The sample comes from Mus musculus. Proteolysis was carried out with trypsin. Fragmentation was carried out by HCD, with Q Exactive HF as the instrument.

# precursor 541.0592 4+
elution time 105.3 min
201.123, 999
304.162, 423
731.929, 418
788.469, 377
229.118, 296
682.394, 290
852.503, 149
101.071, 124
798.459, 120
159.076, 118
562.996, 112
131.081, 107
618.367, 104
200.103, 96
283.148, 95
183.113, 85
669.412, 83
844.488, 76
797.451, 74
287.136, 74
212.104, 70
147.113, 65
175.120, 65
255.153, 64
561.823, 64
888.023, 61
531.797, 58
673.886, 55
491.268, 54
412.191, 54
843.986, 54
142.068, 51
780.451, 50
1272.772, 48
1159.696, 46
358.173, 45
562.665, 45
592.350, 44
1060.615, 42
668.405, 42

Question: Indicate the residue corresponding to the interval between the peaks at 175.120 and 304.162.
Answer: Spacing 129.042 -> glutamate (E), residue mass 129.043.

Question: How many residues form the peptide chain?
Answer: Residues: 19.

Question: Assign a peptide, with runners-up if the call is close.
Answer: DLASAQLVQILHRLLADER
Confidence in the match: almost certain, 99%

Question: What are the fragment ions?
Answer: immonium Q (101.071), int(AS-CO) (131.081), int(AS) (159.076), y(1) (175.120), int(AQ) (200.103), a(2) (201.123), b(2) (229.118), y(2)-NH3 (287.136), y(2) (304.162), int(ASAQ) (358.173), y(9)²⁺ (561.823), y(15)³⁺ (592.350), y(10)²⁺ (618.367), y(11)-NH3²⁺ (673.886), y(11)²⁺ (682.394), y(12)²⁺ (731.929), y(13)²⁺ (788.469), y(14)-NH3²⁺ (843.986), y(14)-NH3²⁺ isotope (844.488), y(14)²⁺ (852.503), y(15)²⁺ (888.023)

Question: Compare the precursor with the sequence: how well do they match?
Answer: The computed m/z is 541.0577; the error is therefore +2.9 ppm.